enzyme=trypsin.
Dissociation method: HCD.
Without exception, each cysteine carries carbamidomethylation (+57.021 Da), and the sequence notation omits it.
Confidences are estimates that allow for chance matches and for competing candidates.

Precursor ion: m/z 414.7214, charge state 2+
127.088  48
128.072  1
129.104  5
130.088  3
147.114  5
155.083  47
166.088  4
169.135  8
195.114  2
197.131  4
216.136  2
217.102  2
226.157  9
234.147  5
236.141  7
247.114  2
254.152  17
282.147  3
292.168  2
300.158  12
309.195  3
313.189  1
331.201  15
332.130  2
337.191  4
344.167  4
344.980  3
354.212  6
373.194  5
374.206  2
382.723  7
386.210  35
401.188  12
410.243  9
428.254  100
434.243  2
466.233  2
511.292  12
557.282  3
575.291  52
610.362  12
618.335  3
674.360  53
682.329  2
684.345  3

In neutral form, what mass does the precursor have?
M = (m/z − 1.00728) × 2 = 827.428 Da.

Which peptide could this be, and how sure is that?
GPVM[Oxidation]PPSK
Reliability: 0.99

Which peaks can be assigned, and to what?
y4 (428.254), y6 (674.360), y5 (575.291), a2 (127.088), b2 (155.083), y7^2+ (386.210), b3 (254.152), y3 (331.201), b4 (401.188), y6-CH4SO (610.362), y5-CH4SO (511.292), a3 (226.157), y4-H2O (410.243), int PV-CO (169.135), b3-H2O (236.141), p-CH4SO^2+ (382.723), y7-CH4SO^2+ (354.212), y1-H2O (129.104), a4 (373.194), y1 (147.114), y2 (234.147), int PV (197.131), int PVM[Oxidation] (344.167), b4-CH4SO (337.191), y5-H2O (557.282), int PPS (282.147), y1-NH3 (130.088), int VM[Oxidation] (247.114), y2-H2O (216.136), b5-CH4SO (434.243), b7 (682.329), int PP (195.114), y3-H2O (313.189)

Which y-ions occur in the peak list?
y1, y2, y3, y4, y5, y6 and y7.

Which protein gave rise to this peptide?
Forkhead box protein N3 (FOXN3, O00409), residues 2 to 9.

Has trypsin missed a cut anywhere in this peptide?
Zero.